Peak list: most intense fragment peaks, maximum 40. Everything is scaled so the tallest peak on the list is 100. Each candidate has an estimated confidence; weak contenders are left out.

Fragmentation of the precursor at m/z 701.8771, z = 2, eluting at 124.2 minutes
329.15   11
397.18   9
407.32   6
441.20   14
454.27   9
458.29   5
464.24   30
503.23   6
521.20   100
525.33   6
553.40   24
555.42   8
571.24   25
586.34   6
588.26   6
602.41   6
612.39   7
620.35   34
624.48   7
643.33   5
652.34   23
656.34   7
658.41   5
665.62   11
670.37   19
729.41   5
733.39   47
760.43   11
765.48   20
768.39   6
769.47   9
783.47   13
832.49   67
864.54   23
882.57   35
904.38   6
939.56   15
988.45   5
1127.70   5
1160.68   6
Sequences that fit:
  EINDVVLVGGMTR | very strong, 99%
Formula: C59H103N17O20S
Monoisotopic mass: 1401.7286 Da
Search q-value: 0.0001
Neutral mass: 1401.740 Da
Residues the ladder does not order: E1-I2, N3-V5, T12-R13
Identified fragments:
329.15   11 "a3"
397.18   9 "?"
407.32   6 "y3"
441.20   14 "?"
454.27   9 "b4-H2O"
458.29   5 "?"
464.24   30 "y4"
503.23   6 "y5-H2O"
521.20   100 "y5"
525.33   6 "?"
553.40   24 "b5-H2O"
555.42   8 "?"
571.24   25 "b5"
586.34   6 "?"
588.26   6 "?"
602.41   6 "y6-H2O"
612.39   7 "?"
620.35   34 "y6"
624.48   7 "?"
643.33   5 "?"
652.34   23 "b6-H2O"
656.34   7 "?"
658.41   5 "?"
665.62   11 "?"
670.37   19 "b6"
729.41   5 "?"
733.39   47 "y7"
760.43   11 "?"
765.48   20 "b7-H2O"
768.39   6 "?"
769.47   9 "?"
783.47   13 "b7"
832.49   67 "y8"
864.54   23 "b8-H2O"
882.57   35 "b8"
904.38   6 "?"
939.56   15 "b9"
988.45   5 "?"
1127.70   5 "b11"
1160.68   6 "y11"

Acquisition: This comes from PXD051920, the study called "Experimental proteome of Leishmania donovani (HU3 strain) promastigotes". The sample is from Leishmania donovani. Deep proteome profiling of Leishmania donovani HU3 promastigotes used for proteogenomic re-annotation of the genome, including new protein-coding genes, N-terminal extensions and post-translational modifications. A single cultured sample was digested by different procedures (S-Trap or in-gel, trypsin or chymotrypsin) and analysed by LC-MS/MS; there are no experimental groups. Experimental condition: strain: HU3; material: promastigote cells; time: mid-logarithmic growth phase; medium: RPMI with 10% fetal bovine serum and hemin. The protein sample was treated with trypsin for digestion. Spectrometer: LTQ Orbitrap Velos. Fragment tolerance: 0.5 m/z.